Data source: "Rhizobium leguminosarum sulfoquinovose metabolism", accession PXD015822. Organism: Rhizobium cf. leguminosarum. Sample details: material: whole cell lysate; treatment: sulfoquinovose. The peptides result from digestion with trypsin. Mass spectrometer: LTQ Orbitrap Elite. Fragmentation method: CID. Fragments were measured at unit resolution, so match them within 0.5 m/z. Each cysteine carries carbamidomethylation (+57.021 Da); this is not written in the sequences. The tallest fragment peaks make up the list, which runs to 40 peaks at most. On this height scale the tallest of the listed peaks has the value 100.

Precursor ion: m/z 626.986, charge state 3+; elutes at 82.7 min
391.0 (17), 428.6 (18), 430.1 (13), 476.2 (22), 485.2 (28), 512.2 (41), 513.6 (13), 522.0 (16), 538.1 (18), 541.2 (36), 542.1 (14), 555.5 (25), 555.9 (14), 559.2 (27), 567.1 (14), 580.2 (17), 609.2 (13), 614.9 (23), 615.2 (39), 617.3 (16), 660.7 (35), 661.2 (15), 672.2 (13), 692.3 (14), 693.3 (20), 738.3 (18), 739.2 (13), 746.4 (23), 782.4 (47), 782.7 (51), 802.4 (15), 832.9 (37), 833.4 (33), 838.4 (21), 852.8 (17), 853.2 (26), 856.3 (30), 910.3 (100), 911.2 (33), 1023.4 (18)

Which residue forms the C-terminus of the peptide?
K, that is, lysine.

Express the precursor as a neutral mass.
(m/z − 1.00728) × 3 = 1877.936 Da.

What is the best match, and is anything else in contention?
EKGPFPTVLGDISFDEK (99%)

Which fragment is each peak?
391.0 [y3], 538.1 [y4], 738.3 [y6], 853.2 [y7], 910.3 [y8], 1023.4 [y9], 512.2 [y9^2], 660.7 [y12^2], 782.7 [y14^2], 559.2 [b5], 856.3 [b8], 428.6 [b8^2], 485.2 [b9^2], 513.6 [b10^2], 541.2 [b5-H2O], 838.4 [b8-H2O], 476.2 [b9-H2O^2], 802.4 [b15^2 or y15-H2O^2], 911.2 [y8 13C]

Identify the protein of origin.
Branched-chain amino acid transport system substrate-binding protein (GGE66_005705, A0A7W9ZXQ4, Rhizobium leguminosarum), residues 329 to 345; number of other genes with the same peptide: 11.

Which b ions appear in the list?
b5, b8, b9 and b10.

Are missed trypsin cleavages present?
1; cleavage was missed after K2.

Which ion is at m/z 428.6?
m/z 428.6 corresponds to b8^2, i.e. the first 8 residues (EKGPFPTV), charge 2+.